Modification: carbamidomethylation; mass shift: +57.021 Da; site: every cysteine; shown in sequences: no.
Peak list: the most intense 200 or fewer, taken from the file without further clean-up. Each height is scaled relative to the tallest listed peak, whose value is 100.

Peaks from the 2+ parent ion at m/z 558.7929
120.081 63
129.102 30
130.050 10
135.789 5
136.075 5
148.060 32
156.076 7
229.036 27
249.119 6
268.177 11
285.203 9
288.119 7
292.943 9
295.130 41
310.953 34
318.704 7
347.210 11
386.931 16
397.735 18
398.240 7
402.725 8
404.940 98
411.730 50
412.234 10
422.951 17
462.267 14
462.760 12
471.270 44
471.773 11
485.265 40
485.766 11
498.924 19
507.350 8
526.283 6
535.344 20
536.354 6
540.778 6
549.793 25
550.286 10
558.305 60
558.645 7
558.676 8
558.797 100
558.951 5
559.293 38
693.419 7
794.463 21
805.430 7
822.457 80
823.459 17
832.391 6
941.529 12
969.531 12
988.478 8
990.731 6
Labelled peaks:
- y1, 148.060
- y2, 295.130
- y7, 832.391
- y8, 988.478
- b2, 285.203
- b4, 535.344
- b4 2+, 268.177
- b5 2+, 318.704
- b6, 693.419
- b6 2+, 347.210
- b7, 822.457
- b7 2+, 411.730
- b8, 969.531
- b8 2+, 485.265
- y1-H2O, 130.050
- b7-NH3, 805.430
- b7-H2O 2+, 402.725
- a4, 507.350
- a7, 794.463
- a8, 941.529
- parent-H2O 2+, 549.793
- parent-NH3 2+, 550.286
- int(TGE), 288.119
- immonium F, 120.081
- b7 2+ 13C, 412.234
- b8 2+ 13C, 485.766
- b7 13C, 823.459
ID: KRHLTGEFE
Estimated probability: 99%
PTMs: none | Elemental formula: C49H77N15O15 | Calculated mass: 1115.5724 Da | Precursor error: -1.0 ppm | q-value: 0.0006 | Protein's organism: Homo sapiens | Residues whose order the peaks leave open: H3-L4

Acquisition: The sample comes from Homo sapiens. Sample details: material: frontal cortex; clinical group: Alzheimer's disease. Cleaved with Lys-N. How were the spectra acquired? On Orbitrap Eclipse, using HCD.